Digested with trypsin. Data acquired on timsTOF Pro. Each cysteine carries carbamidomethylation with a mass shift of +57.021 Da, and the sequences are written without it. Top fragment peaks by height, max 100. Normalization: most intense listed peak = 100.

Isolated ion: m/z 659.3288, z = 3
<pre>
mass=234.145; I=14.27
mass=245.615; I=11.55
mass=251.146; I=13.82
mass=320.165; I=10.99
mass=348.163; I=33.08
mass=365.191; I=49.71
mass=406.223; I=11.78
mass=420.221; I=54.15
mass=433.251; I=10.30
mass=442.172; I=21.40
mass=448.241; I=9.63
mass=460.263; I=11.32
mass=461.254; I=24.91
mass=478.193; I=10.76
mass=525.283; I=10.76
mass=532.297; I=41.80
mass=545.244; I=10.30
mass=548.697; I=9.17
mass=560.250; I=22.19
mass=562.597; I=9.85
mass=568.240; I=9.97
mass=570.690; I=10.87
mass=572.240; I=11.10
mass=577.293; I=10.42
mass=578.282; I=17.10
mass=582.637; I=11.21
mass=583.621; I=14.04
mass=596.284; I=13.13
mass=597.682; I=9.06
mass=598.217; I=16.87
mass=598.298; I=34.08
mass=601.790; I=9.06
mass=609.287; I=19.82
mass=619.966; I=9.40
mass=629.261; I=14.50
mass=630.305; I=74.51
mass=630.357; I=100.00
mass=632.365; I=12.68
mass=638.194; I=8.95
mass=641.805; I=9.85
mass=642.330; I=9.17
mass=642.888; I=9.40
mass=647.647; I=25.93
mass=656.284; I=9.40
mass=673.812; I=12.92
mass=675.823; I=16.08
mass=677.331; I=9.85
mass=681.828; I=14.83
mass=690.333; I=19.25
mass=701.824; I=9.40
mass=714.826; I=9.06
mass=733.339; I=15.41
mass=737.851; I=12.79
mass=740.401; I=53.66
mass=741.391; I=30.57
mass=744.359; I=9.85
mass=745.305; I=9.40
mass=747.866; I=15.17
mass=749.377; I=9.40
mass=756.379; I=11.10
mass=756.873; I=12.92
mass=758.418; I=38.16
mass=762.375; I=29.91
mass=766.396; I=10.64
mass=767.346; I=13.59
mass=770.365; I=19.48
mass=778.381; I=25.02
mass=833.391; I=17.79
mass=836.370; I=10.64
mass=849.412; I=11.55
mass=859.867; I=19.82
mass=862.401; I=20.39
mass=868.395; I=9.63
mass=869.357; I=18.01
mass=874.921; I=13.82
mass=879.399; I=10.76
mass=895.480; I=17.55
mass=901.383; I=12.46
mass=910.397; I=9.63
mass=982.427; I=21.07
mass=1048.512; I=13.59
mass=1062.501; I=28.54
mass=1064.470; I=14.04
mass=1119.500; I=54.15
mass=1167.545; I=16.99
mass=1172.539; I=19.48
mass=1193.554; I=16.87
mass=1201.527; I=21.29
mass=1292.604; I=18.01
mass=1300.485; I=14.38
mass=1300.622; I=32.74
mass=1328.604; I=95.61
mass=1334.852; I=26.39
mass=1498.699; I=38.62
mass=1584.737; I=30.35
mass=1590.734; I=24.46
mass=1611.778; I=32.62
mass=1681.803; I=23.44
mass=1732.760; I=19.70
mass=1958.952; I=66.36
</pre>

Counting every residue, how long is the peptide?
A total of 16 residues.

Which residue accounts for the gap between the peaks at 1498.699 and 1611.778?
The two peaks differ by 113.079; this matches leucine or isoleucine (L/I), residue mass 113.084.

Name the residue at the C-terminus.
Lysine, written K.

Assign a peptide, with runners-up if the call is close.
QVHLWDTNSHQPLWSK
Reliability: very strong

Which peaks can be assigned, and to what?
234.145,y2
348.163,b3-17
365.191,b3
420.221,y3
448.241,y7^2
460.263,b4-18
461.254,b4-17
525.283,internal QPLW
583.621,y14^3
630.357,y5
673.812,b11^2
740.401,y6-18
741.391,y6-17
758.418,y6
770.365,b13-17^2
874.921,y14^2
895.480,y7
1064.470,b9-17
1201.527,b10-17
1328.604,b11-18
1498.699,y12
1611.778,y13